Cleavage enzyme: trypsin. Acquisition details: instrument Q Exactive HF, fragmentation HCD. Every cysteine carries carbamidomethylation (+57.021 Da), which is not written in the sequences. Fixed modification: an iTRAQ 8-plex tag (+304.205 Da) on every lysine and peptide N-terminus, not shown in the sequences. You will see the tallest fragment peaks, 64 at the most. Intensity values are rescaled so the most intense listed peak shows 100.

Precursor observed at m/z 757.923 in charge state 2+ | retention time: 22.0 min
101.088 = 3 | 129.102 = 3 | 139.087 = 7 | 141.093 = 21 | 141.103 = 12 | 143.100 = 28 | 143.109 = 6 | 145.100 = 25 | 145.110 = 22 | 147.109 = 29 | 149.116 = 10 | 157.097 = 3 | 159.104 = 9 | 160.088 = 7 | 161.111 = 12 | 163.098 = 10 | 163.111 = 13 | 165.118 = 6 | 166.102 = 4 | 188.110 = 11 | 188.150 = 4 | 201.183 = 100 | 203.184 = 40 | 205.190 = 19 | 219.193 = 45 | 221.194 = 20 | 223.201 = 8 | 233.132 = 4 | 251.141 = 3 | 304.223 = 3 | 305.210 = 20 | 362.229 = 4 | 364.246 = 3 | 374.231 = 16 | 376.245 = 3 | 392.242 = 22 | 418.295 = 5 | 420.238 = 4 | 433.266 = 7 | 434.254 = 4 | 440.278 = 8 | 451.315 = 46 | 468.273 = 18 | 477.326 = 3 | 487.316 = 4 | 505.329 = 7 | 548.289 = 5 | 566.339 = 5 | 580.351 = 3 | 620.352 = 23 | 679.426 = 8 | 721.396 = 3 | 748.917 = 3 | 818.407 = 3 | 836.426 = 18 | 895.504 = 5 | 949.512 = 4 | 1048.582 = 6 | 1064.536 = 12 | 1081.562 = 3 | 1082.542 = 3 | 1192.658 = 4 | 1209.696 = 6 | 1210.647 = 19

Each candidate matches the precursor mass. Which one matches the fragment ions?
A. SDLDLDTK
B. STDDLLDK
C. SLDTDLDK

C fits best. b and y ions matched in the spectrum: 5 for A, 7 for B and 11 for C.

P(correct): 0.99
Identified fragments:
mz,ion
305.210,whole tag
364.246,a1
392.242,b1
451.315,y1
477.326,a2
487.316,b2-18
505.329,b2
566.339,y2
620.352,b3
679.426,y3
721.396,b4
748.917,precursor-18(2+)
818.407,b5-18
836.426,b5
895.504,y5
949.512,b6
1064.536,b7